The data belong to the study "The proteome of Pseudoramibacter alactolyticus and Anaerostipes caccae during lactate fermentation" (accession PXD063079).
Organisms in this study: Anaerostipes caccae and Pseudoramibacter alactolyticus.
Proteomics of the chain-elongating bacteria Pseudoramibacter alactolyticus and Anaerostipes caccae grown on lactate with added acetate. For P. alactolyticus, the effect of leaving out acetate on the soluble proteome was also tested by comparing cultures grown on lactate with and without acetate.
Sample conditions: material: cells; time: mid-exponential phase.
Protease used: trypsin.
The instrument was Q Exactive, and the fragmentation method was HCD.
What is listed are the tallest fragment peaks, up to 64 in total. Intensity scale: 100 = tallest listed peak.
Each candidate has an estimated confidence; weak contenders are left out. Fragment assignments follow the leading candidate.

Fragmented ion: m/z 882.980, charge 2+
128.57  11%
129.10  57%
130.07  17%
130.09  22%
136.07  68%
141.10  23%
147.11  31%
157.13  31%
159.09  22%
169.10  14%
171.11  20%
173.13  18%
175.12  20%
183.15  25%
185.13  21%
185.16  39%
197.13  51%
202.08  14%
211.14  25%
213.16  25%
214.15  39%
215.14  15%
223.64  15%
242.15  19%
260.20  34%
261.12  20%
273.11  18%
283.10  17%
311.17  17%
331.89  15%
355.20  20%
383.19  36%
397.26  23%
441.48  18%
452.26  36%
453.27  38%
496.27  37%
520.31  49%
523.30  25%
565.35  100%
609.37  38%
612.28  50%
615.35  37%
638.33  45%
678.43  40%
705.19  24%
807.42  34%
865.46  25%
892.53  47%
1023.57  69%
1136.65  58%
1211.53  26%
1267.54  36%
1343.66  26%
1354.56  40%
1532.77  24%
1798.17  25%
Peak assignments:
147.11	y1
260.20	y2
397.26	y3
565.35	y5
678.43	y6
892.53	y8
1023.57	y9
1136.65	y10
242.15	b2
129.10	y1-18
130.09	y1-17
311.17	b3-18
612.28	b5-17
214.15	a2
159.09	W immonium
Best hit: QISNWLMVDIPAHLK
Probability: 0.99
Other candidates: none
Chemical formula: C81H129N21O21S
Monoisotopic mass: 1763.9393 Da
Matched intensity: 35%
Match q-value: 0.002
Protein: Aspartyl/glutamyl-tRNA(Asn/Gln) amidotransferase subunit B (gatB, E6MEU3)
Location: 340-354
Neutral mass: 1763.945 Da